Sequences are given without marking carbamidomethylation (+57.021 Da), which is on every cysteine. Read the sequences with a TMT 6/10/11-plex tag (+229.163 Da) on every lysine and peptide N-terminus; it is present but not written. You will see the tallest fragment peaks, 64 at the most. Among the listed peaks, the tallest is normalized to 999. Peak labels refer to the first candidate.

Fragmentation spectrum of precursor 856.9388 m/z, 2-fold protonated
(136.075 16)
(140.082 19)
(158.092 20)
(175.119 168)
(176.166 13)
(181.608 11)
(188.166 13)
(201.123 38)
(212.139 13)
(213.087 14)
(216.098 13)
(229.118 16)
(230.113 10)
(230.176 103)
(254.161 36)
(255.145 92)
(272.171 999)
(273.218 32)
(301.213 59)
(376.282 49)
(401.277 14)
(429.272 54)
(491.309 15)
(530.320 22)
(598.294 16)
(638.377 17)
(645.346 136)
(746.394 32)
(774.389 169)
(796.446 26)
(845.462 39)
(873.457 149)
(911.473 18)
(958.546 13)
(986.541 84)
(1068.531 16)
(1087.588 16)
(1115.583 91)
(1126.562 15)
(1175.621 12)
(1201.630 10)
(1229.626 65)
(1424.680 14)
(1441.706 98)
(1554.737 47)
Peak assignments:
- 158.092: y1-NH3
- 175.119: y1
- 201.123: internal-EV-CO
- 213.087: internal-PD
- 229.118: internal-EV
- 230.113: internal-QT
- 254.161: y2-H2O
- 255.145: y2-NH3
- 272.171: y2
- 401.277: a2
- 429.272: b2
- 530.320: b3
- 598.294: y5
- 645.346: b4
- 746.394: a5
- 774.389: b5
- 845.462: a6
- 873.457: b6
- 958.546: a7
- 986.541: b7
- 1068.531: y9
- 1087.588: a8
- 1115.583: b8
- 1201.630: a9
- 1229.626: b9
- 1424.680: b11-NH3
- 1441.706: b11
Candidate: AQTDEVLENPDPR, 0.99
Modified residues: only the fixed ones
Precursor mass error: +3.0 ppm
Share of listed intensity explained: 83%
Bond coverage: 10 of 12
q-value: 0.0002
From protein: N5-carboxyaminoimidazole ribonucleotide mutase (purE, P0AG19)
Species: Escherichia coli
Residues whose order the peaks leave open: A1-Q2, P10-D11

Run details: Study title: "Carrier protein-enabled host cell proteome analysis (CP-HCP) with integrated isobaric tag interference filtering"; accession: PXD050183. Species: Escherichia coli. Recorded for this sample: strain: DH5-alpha; material: cell lysate digest; medium: LB broth. Proteolysis was carried out with trypsin. For these measurements the instrument was Orbitrap Fusion and fragmentation was done by HCD.